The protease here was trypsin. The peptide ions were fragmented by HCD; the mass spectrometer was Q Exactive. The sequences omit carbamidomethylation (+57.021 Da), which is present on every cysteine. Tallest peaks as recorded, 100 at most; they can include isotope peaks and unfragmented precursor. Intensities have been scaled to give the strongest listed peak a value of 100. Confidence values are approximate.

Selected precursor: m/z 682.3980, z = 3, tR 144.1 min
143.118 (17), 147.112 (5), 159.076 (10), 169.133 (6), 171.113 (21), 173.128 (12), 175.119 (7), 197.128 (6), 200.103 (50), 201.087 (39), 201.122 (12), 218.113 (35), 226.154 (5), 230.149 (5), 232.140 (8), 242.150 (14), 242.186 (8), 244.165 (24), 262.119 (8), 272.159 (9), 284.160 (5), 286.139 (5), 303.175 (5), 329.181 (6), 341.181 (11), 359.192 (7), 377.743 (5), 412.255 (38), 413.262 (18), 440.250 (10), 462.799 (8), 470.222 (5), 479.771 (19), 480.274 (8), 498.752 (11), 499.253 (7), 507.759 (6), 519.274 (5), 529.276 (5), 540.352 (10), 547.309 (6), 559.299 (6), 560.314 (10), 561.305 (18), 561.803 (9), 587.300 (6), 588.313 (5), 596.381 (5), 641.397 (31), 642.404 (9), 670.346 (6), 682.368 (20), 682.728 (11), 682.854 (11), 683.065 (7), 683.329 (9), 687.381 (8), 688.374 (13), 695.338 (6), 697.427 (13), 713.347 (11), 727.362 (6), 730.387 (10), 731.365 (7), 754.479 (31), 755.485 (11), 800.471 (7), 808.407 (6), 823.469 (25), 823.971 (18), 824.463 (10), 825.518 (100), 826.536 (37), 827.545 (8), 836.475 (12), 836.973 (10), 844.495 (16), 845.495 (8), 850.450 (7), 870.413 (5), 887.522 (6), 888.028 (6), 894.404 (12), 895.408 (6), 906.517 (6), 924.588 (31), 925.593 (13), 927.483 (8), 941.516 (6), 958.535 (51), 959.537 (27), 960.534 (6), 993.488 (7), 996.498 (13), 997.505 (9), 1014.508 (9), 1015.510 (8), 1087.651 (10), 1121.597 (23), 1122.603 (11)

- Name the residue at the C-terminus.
  Lysine, K.

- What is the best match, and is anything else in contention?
  SAIKPVTFNYVALTKPAPK (99%)

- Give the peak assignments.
  - internal VA-CO, 143.118
- y1, 147.112
- b2, 159.076
- internal PV-CO, 169.133
- internal VA, 171.113
- internal VT-CO, 173.128
- internal PV, 197.128
- internal VT, 201.122
- y2-H2O, 226.154
- internal TK, 230.149
- internal IK, 242.186
- y2, 244.165
- internal FN, 262.119
- b3, 272.159
- y7++, 377.743
- y4, 412.255
- y4 iso1, 413.262
- y9++, 462.799
- b9++, 479.771
- b9++ iso1, 480.274
- y5, 540.352
- b10++, 561.305
- b10++ iso1, 561.803
- b6, 596.381
- y6, 641.397
- y6 iso1, 642.404
- b7, 697.427
- y7, 754.479
- y7 iso1, 755.485
- y15++, 823.469
- y15++ iso1, 823.971
- y8, 825.518
- b8, 844.495
- b8 iso1, 845.495
- y16++, 887.522
- y16++ iso1, 888.028
- y9, 924.588
- y9 iso1, 925.593
- b9-NH3, 941.516
- b9, 958.535
- b9 iso1, 959.537
- b9 iso2, 960.534
- y10, 1087.651
- b10, 1121.597
- b10 iso1, 1122.603

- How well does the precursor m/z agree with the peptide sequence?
  By calculation the m/z is 682.3980, which means an error of 0.0 ppm.

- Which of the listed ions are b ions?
  b2, b3, b6, b7, b8, b9 and b10.

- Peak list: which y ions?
  y1, y2, y4, y5, y6, y7, y8, y9, y10, y15 and y16.

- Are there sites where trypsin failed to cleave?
  There are none.